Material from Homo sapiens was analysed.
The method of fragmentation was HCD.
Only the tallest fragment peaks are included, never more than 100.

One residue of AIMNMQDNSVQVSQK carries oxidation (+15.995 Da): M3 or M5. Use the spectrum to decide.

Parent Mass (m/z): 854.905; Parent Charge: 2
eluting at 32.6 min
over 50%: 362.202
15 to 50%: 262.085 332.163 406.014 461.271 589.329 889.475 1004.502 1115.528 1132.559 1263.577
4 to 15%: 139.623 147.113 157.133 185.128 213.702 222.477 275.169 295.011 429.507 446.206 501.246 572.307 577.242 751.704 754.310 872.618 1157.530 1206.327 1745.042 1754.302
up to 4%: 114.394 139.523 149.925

Ion evidence (b3 at 332.163 and b4 at 446.206) fits M3, not M5. The modification sits at M3, so the peptide is AIM[Oxidation]NMQDNSVQVSQK.

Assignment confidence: 99%
What each peak is: y1 = 147.113; a2 = 157.133; b2 = 185.128; internal M[Oxidation]N = 262.085; y2 = 275.169; b3 = 332.163; y3 = 362.202; b4 = 446.206; y4 = 461.271; y5-NH3 = 572.307; b5 = 577.242; y5 = 589.329; y8 = 889.475; y9 = 1004.502; y10-NH3 = 1115.528; y10 = 1132.559